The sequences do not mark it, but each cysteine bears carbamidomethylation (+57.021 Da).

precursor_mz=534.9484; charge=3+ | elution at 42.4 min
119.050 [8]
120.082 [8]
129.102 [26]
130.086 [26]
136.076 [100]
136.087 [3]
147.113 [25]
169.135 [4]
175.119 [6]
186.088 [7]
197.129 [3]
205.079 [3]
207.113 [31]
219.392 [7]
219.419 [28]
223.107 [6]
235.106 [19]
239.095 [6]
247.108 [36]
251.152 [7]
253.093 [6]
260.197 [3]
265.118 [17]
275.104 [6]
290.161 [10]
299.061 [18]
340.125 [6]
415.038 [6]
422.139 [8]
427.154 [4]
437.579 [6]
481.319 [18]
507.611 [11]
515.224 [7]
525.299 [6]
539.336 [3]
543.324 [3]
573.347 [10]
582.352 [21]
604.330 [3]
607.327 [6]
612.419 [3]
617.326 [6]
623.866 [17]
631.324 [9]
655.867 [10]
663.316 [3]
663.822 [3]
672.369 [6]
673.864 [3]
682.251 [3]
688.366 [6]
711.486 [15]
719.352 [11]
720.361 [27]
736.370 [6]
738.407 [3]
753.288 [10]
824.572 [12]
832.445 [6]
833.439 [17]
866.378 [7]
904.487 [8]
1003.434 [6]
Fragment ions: 147.113 y1 +K; 260.197 y2 +L; 612.419 y5 +RPV; 711.486 y6 +V; 824.572 y7 +L; 481.319 y8 2+ +H; 582.352 y10 2+ +SD; 655.867 y11 2+ +M[Oxidation]; 437.579 y11 3+; 129.102 y1-H2O; 130.086 y1-NH3; 573.347 y10-H2O 2+; 623.866 y11-CH4SO 2+; 275.104 b2-H2O; 422.139 b3-H2O; 663.316 b11-H2O 2+; 265.118 a2; 169.135 internal-PV-CO; 197.129 internal-PV; 251.152 internal-HL; 253.093 internal-DH; 340.125 internal-SDH; 136.076 Y immonium; 663.822 b11-H2O 2+ isotope
Possible sequences:
1. EYM[Oxidation]SDHLVRPVLK (confidence 0.99)
Calculated monoisotopic mass: 1601.8236 Da; Bonds covered: 8 of 12; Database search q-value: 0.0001; Order not fixed by the main ion series: E1-Y2, S4-D5, R9-V11
Probable second peptide in the scan: YSTHLHLAEDCMK [z=3] - 682.251 y5; 753.288 y6; 866.378 y7; 1003.434 y8

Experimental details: Sample organism: Drosophila melanogaster. Sample conditions: material: flight muscle. The proteins were cleaved with trypsin. Fragmentation: HCD; instrument: Q Exactive HF.